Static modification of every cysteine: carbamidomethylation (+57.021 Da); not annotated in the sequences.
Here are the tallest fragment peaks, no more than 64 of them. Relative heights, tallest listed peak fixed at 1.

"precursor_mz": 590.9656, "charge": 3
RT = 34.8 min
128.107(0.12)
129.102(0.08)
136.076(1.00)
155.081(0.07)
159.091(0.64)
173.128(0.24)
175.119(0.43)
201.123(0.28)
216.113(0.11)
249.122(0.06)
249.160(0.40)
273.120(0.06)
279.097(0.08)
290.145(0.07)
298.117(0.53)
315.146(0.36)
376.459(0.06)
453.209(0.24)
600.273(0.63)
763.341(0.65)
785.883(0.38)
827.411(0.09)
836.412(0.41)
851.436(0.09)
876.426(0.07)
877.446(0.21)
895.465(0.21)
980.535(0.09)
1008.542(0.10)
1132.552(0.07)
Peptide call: VTGPREPGTLYFYDR [confident]
Modified residues: none | Molecular formula: C81H119N21O24 | Error: +0.7 ppm | Backbone bonds with an ion: 8 of 14 | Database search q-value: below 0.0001 | Protein: Acylamino-acid-releasing enzyme (CCNA_03839, A0A0H3CEH6) | Position in protein: 373-387 | Taxon: Caulobacter vibrioides | Measured neutral mass: 1769.875 Da | Residues the ladder does not order: G3-T9
Marked peaks: y(1) 175.12, y(2) 290.15, y(3) 453.21, y(4) 600.27, y(5) 763.34, y(6) 876.43, y(13)^2 785.88, y(14)^2 836.41, b(2) 201.12, b(9) 895.47, b(10) 1008.54, y(2)-NH3 273.12, y(14)-H2O^2 827.41, b(9)-H2O 877.45, a(2) 173.13, internal GP 155.08, internal YD 279.10, Y immonium 136.08

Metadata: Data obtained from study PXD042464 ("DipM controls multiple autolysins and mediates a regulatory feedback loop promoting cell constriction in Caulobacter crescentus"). The biological material was derived from Caulobacter vibrioides. Conditions of this sample: strain: NA1000 derivative; material: cells; extract: anti-FLAG co-immunoprecipitation after formaldehyde crosslinking. Enzyme used for proteolysis: trypsin. Which instrument and fragmentation? Q Exactive Plus and HCD.